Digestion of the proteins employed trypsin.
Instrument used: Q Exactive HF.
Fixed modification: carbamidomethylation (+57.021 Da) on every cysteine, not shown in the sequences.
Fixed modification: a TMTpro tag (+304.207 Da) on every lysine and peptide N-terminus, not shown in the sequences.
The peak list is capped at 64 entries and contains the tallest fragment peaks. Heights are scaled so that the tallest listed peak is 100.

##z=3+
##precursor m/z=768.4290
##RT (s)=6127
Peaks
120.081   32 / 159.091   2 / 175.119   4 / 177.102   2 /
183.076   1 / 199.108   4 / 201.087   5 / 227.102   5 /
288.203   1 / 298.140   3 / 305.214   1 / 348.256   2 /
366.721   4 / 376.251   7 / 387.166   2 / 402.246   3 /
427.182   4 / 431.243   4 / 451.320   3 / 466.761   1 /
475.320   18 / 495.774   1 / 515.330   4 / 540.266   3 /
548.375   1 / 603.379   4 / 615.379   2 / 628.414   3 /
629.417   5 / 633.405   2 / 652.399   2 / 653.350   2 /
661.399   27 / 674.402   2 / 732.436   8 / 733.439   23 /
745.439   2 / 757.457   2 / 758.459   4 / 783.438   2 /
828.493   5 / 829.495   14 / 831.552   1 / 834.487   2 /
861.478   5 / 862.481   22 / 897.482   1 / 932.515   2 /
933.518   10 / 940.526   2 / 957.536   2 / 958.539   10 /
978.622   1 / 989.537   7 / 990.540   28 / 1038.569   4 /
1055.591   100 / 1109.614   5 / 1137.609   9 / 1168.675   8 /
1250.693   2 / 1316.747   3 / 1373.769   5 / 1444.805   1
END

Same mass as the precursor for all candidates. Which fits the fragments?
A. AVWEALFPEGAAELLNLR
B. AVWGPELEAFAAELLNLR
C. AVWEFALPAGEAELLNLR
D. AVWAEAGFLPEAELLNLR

D. The counts of b and y ions that match are 11 for A, 10 for B, 11 for C and 15 for D.

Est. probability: 99%
Ion assignments: 120.081 = F immonium | 159.091 = W immonium | 175.119 = y1 | 288.203 = y2 | 298.140 = int(PEA) | 305.214 = intact tag | 348.256 = a1 | 376.251 = b1 | 387.166 = int(WAE) | 402.246 = y3 | 427.182 = int(PEAE) | 475.320 = b2 | 515.330 = y4 | 540.266 = int(PEAEL) | 628.414 = y5 | 633.405 = a3 | 653.350 = int(PEAELL) | 661.399 = b3 | 732.436 = b4 | 757.457 = y6 | 828.493 = y7 | 861.478 = b5 | 932.515 = b6 | 957.536 = y8 | 989.537 = b7